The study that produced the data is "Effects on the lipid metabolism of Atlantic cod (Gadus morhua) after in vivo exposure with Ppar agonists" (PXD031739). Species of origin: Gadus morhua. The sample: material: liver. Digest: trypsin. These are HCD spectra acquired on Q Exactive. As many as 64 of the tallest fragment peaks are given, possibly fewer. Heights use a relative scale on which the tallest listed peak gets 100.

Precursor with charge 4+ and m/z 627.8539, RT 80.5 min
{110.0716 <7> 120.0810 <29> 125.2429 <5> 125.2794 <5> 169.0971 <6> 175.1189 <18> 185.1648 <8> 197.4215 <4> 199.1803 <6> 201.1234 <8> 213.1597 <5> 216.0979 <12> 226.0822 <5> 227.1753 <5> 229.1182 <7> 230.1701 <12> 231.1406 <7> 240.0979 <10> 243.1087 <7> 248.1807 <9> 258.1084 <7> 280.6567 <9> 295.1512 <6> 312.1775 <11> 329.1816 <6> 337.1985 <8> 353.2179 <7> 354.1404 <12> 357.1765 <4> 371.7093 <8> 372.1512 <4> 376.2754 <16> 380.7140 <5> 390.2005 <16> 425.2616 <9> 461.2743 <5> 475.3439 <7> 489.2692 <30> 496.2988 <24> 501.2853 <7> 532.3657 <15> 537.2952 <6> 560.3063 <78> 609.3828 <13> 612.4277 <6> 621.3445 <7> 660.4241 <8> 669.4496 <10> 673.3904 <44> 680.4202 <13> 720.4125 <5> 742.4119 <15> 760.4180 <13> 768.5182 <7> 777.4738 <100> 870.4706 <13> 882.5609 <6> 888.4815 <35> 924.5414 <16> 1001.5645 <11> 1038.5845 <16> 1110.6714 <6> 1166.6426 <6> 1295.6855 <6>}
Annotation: 175.12: y1; 312.18: y2; 425.26: y3; 496.30: y4; 609.38: y5; 680.42: y6; 777.47: y7; 924.54: y8; 1038.58: y9; 1166.64: y10; 1295.69: y11; 390.20: b1; 489.27: b2; 560.31: b3; 673.39: b4; 760.42: b5; 888.48: b6; 1001.56: b7; 295.15: y2-NH3; 742.41: b5-H2O; 870.47: b6-H2O; 461.27: a2; 169.10: int(PA); 185.16: int(LV-CO); 199.18: int(LL-CO); 201.12: int(LS); 213.16: int(LV); 216.10: int(SQ); 227.18: int(LL); 229.12: int(VE); 240.10: int(EQ-H2O); 243.11: int(QN); 258.11: int(EQ); 329.18: int(LSQ); 353.22: int(PAIA); 354.14: int(EQN-H2O); 357.18: int(VEQ); 372.15: int(EQN); 110.07: immonium H; 120.08: immonium F; 230.17: cleaved tag
Sequence: [+229.1629]-C[+57.0215]VALSQLLVEQNFPAIAIHR (confident)
Mods: a TMT 6/10/11-plex tag on the N-terminus and carbamidomethylation on C1; Theoretical neutral mass: 2507.3885 Da; Bond coverage: 18 of 19; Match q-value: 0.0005; Neutral mass: 2507.386 Da
Likely co-fragmented peptide: [+229.1629]-LGLVGVNLDLQGVK[+229.1629], 3+, precursor 628.40. Ions: 376.28: y1; 475.34: y2; 532.37: y3; 612.43: b4; 660.42: y4; 669.45: b5; 768.52: b6; 882.56: b7; 1110.67: b9